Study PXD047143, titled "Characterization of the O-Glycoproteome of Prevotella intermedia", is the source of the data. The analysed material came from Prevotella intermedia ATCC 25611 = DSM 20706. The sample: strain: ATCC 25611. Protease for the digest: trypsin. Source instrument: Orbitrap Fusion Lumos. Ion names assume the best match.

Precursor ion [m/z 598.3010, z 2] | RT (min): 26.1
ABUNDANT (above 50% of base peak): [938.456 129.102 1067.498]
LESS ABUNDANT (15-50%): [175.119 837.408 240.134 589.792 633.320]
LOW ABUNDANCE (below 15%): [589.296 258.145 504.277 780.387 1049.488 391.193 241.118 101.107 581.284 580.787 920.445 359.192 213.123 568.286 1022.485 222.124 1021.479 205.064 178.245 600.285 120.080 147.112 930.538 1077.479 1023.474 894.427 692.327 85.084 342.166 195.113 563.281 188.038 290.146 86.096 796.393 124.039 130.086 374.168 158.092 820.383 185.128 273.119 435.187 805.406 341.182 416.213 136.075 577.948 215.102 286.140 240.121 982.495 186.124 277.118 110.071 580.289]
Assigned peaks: 175.119 [y1]; 290.146 [y2]; 391.193 [y3]; 504.277 [y4]; 633.320 [y5]; 780.387 [y6]; 837.408 [y7]; 938.456 [y8]; 1067.498 [y9]; 258.145 [b2]; 359.192 [b3]; 416.213 [b4]; 563.281 [b5]; 692.327 [b6]; 805.406 [b7]; 1021.479 [b9]; 158.092 [y1-NH3]; 273.119 [y2-NH3]; 374.168 [y3-NH3]; 820.383 [y7-NH3]; 920.445 [y8-H2O]; 1049.488 [y9-H2O]; 240.134 [b2-H2O]; 241.118 [b2-NH3]; 341.182 [b3-H2O]; 342.166 [b3-NH3]; 101.107 [a1]; 589.296 [prec-H2O²⁺]; 589.792 [prec-NH3²⁺]; 277.118 [FE internal]; 435.187 [ETGF internal]; 86.096 [Imm-L/I]; 120.080 [Imm-F]; 1022.485 [b9 isotope]
Top candidate: KETGFEITDR (confidence 0.99)
Mods: none
Molecular formula: C51H82N14O19
Share of listed intensity explained: 72%
Bond coverage: 9 of 9
Species: Prevotella intermedia
Order not shown by the fragments: none